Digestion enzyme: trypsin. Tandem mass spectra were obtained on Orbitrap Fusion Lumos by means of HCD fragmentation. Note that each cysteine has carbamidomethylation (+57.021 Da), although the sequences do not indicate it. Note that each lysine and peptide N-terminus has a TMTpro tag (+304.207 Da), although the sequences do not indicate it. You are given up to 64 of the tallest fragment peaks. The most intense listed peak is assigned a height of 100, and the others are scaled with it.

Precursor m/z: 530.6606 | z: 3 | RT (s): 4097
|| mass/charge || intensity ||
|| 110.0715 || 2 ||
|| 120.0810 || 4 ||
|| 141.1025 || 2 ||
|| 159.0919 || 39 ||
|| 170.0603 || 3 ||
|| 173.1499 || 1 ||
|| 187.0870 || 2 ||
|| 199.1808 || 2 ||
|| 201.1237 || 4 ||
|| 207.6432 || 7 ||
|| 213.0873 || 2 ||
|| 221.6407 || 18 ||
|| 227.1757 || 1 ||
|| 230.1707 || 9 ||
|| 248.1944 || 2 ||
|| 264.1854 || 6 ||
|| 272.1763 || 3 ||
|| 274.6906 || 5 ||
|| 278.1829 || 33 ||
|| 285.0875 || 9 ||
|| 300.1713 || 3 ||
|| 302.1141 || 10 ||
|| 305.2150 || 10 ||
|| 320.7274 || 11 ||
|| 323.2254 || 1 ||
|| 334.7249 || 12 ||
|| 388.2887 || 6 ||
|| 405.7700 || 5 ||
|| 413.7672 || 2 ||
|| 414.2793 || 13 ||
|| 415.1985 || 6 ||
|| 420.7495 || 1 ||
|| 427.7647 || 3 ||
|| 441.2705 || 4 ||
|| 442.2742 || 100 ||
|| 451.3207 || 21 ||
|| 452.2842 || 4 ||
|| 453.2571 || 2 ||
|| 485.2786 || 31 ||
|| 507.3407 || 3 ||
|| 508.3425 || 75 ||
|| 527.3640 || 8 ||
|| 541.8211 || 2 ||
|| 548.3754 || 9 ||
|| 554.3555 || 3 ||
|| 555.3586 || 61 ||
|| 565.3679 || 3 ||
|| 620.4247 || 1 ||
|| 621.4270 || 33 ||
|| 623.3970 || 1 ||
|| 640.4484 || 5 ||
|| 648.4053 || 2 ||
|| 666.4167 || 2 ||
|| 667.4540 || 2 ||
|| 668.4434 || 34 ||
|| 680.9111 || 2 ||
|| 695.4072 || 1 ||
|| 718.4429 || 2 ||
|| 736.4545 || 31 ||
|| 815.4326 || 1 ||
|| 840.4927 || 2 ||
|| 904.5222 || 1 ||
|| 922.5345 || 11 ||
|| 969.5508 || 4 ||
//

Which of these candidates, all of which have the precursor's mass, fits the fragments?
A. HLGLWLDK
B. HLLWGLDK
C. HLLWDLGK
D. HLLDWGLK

Answer: C
Matched ions (b and y): 5 for A, 10 for B, 15 for C and 11 for D.

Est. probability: 99%
Peaks accounted for: 110.0715 imm H, 159.0919 imm W, 199.1808 internal-LL-28, 221.6407 b1(2+), 227.1757 internal-LL, 272.1763 internal-LW-28, 278.1829 b2(2+), 300.1713 internal-LW, 302.1141 internal-WD, 305.2150 tag ion, 334.7249 b3(2+), 414.2793 a1, 415.1985 internal-LWD, 427.7647 b4(2+), 442.2742 b1, 451.3207 y1, 453.2571 y5-17(2+), 485.2786 b5(2+), 508.3425 y2, 527.3640 a2, 541.8211 b6(2+), 555.3586 b2, 621.4270 y3, 640.4484 a3, 668.4434 b3, 718.4429 y4-18, 736.4545 y4, 904.5222 y5-18, 922.5345 y5, 969.5508 b5